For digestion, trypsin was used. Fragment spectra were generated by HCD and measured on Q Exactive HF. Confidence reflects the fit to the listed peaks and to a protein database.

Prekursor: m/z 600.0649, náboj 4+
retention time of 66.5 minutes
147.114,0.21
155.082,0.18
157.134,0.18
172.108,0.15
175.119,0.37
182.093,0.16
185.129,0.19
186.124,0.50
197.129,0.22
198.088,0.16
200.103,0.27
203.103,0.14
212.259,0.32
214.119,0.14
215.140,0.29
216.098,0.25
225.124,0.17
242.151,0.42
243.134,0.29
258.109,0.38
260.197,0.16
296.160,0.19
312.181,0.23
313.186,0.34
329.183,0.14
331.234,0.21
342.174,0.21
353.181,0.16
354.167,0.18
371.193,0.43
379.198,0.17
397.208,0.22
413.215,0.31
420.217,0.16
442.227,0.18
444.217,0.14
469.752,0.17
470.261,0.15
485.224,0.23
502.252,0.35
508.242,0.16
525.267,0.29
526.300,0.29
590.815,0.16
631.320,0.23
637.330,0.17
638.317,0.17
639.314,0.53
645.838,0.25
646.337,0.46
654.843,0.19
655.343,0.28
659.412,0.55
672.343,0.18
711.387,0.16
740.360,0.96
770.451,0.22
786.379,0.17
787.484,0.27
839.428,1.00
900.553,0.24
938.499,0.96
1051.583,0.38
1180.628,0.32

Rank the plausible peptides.
  QALTEFNTAIQEIVVTHW[+3.9949]HR: 0.90

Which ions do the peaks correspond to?
157.13  internal AL-CO
172.11  a(2)
175.12  y(1)
182.09  b(2)-H2O
185.13  internal AL
197.13  internal LT-H2O
198.09  internal NT-H2O
200.10  b(2)
215.14  internal LT
216.10  internal NT
225.12  internal EI-H2O
242.15  internal IQ
243.13  internal EI
258.11  internal QE
296.16  b(3)-NH3
312.18  y(2)
313.19  b(3)
353.18  internal IQE-H2O
371.19  internal IQE
397.21  b(4)-NH3
420.22  y(6)^2
442.23  internal AIQE
469.75  y(7)^2
470.26  internal QEIV
485.22  y(3)-NH3
502.25  y(3)
525.27  b(5)-H2O
526.30  y(8)^2
590.82  y(9)^2
639.31  y(4)
645.84  y(10)-H2O^2
646.34  y(10)-NH3^2
654.84  y(10)^2
655.34  y(10)^2 isotope
672.34  b(6)-H2O
711.39  y(11)^2
740.36  y(5)
786.38  b(7)-H2O
839.43  y(6)
938.50  y(7)
1051.58  y(8)
1180.63  y(9)

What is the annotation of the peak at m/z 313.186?
It is b(3) at m/z 313.186: the first 3 residues (QAL), charge 1+.

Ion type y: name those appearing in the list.
y1, y2, y3, y4, y5, y6, y7, y8, y9, y10 and y11.